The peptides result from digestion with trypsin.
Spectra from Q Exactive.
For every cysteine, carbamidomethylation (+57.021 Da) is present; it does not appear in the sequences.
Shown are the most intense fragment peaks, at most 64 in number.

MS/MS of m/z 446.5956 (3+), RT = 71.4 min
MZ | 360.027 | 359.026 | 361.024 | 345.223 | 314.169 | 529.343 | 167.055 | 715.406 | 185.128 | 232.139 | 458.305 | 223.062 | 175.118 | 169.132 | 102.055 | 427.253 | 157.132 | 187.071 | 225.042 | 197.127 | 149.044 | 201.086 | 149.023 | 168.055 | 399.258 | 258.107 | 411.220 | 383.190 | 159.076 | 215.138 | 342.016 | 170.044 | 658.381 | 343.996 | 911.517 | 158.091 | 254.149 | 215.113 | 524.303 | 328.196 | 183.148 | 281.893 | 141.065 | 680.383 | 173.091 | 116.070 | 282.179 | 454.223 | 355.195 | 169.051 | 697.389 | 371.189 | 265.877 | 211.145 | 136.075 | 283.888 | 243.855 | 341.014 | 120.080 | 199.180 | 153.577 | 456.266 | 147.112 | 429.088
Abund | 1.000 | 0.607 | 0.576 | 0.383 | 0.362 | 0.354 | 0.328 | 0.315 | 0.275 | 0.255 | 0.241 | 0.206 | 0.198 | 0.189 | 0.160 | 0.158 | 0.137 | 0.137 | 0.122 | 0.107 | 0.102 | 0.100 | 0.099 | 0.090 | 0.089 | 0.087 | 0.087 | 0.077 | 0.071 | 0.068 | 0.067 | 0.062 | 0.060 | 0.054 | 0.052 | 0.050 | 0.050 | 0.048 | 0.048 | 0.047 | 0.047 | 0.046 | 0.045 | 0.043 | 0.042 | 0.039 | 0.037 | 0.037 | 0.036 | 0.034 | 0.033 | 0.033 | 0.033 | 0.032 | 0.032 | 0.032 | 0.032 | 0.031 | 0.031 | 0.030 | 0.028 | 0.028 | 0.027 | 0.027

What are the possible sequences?
IAEIPVGEALIGR [0.99]

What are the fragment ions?
102.055 is imm(E) | 157.132 is a_2 | 158.091 is y_1-NH3 | 175.118 is y_1 | 185.128 is b_2 | 215.113 is y_2-NH3 | 232.139 is y_2 | 254.149 is int. PVG | 258.107 is int. GEA | 314.169 is b_3 | 328.196 is y_3-NH3 | 345.223 is y_3 | 371.189 is int. GEAL | 383.190 is int. PVGE | 399.258 is a_4 | 411.220 is int. AEIP | 427.253 is b_4 | 454.223 is int. PVGEA | 456.266 is y_9^2+ | 458.305 is y_4 | 524.303 is b_5 | 529.343 is y_5 | 658.381 is y_6 | 697.389 is y_7-H2O | 715.406 is y_7 | 911.517 is y_9

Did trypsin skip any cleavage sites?
No missed sites.

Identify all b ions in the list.
b2, b3, b4 and b5.

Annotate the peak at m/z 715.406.
The ion y_7 accounts for m/z 715.406: the last 7 residues (GEALIGR), charge 1+.

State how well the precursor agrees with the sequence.
Theoretical m/z = 446.5978, thus error = -4.8 ppm.